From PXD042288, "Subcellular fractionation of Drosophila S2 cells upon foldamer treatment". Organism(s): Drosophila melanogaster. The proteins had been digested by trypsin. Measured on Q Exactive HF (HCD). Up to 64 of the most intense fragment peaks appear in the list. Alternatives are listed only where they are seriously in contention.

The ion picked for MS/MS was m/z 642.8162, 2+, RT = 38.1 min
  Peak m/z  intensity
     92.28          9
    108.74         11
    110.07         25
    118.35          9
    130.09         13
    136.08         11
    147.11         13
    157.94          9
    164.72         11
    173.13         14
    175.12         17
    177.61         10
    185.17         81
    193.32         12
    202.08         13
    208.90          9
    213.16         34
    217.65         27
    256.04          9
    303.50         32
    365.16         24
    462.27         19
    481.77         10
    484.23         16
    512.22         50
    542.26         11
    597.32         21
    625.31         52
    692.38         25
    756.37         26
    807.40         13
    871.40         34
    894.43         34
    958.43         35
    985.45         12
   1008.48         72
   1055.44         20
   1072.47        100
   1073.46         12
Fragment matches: 175.12 is y1+, 462.27 is y4+, 756.37 is y6+, 871.40 is y7+, 958.43 is y8+, 1072.47 is y9+, 213.16 is b2+, 692.38 is y6-CH4SO+, 807.40 is y7-CH4SO+, 894.43 is y8-CH4SO+, 1008.48 is y9-CH4SO+, 1055.44 is y9-NH3+, 185.17 is a2+, 202.08 is NS internal
Candidate sequences:
#1 VLNSDFM(+15.99)TSVR - 99%
Molecular formula: C54H89N15O19S | Theoretical neutral mass: 1283.6180 Da | Share of listed intensity explained: 55% | Source protein: Protein lin-7 homolog (veli, Q8IMT8) | Protein's organism: Drosophila melanogaster | Neutral mass: 1283.618 Da | Residues whose order the peaks leave open: V1-L2, F6-M7, T8-V10